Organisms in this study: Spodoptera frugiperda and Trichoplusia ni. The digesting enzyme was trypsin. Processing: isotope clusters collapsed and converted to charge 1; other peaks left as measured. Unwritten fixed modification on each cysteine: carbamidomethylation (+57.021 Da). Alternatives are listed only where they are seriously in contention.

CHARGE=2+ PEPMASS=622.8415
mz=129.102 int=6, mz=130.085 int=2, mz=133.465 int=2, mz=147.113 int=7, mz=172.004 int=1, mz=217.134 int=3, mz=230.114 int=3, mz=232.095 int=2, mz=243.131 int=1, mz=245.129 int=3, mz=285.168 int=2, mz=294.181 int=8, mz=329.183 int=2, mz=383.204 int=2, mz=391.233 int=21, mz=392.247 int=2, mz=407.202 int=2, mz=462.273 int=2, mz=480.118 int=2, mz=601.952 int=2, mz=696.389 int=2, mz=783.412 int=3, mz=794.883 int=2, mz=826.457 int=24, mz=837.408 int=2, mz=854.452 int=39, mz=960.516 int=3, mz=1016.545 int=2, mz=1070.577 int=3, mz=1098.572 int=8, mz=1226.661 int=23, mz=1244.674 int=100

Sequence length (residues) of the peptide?
Length: 11 residues.

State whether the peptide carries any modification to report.
No, none.

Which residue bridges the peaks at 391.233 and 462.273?
The separation is 71.040, consistent with alanine (A) at residue mass 71.037.

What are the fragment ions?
{"y1": 147.113, "y2": 294.181, "y3": 391.233, "y4": 462.273, "y9": 960.516, "b2": 285.168, "b7": 783.412, "b8": 854.452, "b10": 1098.572, "y1-H2O": 129.102, "y1-NH3": 130.085, "b7-H2O 2+": 383.204, "a8": 826.457, "a10": 1070.577, "precursor": 1244.674}

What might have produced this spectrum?
QRPSNLSAPFK
Conf.: 99%

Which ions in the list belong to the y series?
y1, y2, y3, y4 and y9.

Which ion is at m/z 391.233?
The peak at m/z 391.233 comes from y3, that is, the last 3 residues (PFK), charge 1+.